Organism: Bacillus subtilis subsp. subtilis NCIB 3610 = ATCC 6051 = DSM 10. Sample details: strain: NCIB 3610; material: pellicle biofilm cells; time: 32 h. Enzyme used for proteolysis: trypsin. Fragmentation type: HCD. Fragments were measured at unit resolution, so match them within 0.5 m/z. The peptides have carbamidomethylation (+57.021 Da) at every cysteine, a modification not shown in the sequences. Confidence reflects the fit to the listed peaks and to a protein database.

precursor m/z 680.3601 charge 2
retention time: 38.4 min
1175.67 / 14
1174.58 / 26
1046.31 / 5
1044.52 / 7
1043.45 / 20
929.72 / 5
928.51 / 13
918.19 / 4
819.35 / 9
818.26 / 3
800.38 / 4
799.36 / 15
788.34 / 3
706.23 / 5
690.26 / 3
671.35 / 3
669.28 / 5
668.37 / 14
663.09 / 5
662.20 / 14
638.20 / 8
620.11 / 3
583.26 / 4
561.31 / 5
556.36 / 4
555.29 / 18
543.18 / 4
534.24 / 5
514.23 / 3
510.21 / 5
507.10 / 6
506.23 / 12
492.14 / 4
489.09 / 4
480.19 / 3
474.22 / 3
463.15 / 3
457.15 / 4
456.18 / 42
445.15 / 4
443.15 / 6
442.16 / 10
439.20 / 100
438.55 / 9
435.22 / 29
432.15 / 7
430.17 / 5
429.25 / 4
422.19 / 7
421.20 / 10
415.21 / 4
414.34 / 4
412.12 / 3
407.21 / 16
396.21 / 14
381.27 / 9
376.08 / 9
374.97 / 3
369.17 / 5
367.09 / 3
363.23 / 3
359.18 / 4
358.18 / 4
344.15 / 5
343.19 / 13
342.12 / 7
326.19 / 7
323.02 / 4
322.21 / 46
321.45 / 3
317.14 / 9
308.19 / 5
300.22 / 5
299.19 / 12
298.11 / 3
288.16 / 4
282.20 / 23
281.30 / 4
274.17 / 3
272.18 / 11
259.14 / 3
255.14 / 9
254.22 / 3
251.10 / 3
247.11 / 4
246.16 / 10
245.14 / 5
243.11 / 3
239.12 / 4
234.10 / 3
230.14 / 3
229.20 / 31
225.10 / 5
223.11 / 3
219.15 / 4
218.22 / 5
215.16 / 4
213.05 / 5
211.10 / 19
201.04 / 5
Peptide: GKMDEMILVAPR, confident, 99%
Modifications: none
Molecular formula: C58H102N16O17S2
Theoretical neutral mass: 1358.7050 Da
Bond coverage: 9 of 11
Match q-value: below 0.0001
Source protein: Protein YmaB (ymaB, P50619)
Residues: 2-13
Measured neutral mass: 1358.706 Da
Order not shown by the fragments: G1-K2, P11-R12
Fragment matches:
y2: 272.18
y3: 343.19
y4: 442.16
y5: 555.29
y6: 668.37
y7: 799.36
y8: 928.51
y9: 1043.45
y10: 1174.58
b3: 317.14
b4: 432.15
b5: 561.31
y2-NH3: 255.14
b3-H2O: 299.19
b5-H2O: 543.18
b7-NH3: 788.34
y5 M+1: 556.36
y6 M+1: 669.28
y7 M+1: 800.38
y9 M+1: 1044.52
y10 M+1: 1175.67